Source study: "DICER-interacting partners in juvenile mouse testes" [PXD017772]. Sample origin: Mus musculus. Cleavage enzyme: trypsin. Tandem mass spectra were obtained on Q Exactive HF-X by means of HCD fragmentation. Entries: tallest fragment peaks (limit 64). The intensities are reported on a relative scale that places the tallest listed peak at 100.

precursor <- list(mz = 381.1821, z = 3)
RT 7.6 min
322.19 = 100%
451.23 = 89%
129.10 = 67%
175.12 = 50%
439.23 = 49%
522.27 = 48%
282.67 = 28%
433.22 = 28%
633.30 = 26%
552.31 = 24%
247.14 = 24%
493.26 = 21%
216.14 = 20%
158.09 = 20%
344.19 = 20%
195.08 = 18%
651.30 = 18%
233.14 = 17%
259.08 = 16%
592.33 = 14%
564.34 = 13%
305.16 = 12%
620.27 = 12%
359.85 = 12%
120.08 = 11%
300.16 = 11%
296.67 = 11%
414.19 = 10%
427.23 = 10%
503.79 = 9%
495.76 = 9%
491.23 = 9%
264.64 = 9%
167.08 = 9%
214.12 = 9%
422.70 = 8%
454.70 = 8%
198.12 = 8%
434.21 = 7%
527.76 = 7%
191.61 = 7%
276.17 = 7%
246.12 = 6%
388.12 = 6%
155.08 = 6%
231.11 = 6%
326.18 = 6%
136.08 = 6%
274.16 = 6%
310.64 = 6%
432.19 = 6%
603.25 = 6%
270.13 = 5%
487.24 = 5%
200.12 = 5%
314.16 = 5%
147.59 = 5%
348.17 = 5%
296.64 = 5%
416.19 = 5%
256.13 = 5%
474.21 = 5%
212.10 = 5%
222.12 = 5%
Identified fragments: y1 +R at 175.12, y2 +F at 322.19, y3 +E at 451.23, y4 +A at 522.27, y5 +E at 651.30, y8^2 +KQM(ox) at 527.76, b2 +SK at 216.14, b3 +Q at 344.19, b4 +M(ox) at 491.23, b4^2 at 246.12, b5 +E at 620.27, b5^2 at 310.64, y1-NH3 at 158.09, y2-NH3 at 305.16, y3-H2O at 433.22, y5-H2O at 633.30, y7-H2O^2 at 454.70, y8-CH4SO^2 at 495.76, b2-H2O at 198.12, b3-H2O at 326.18, b4-CH4SO at 427.23, b4-NH3 at 474.21, b5-NH3 at 603.25, p-CH4SO^3 at 359.85, Imm-F at 120.08
Rank 1: SKQM(ox)EAEFR (0.99)
Mods: oxidation on M4 | Elemental formula: C47H76N14O17S | Error: +1.0 ppm | Intensity explained: 53% | Bond coverage: 8 of 8 | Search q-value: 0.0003 | Source protein: Endoribonuclease Dicer (Dicer1, Q8R418) | Residues: 491-499 | Protein's organism: Mus musculus | Measured neutral mass: 1140.524 Da
Likely co-fragmented peptide: HRAQVIYTR, 3+, precursor 381.88. Ions: y2 at 276.17, y3 at 439.23, b4 at 493.26, y4 at 552.31, b5 at 592.33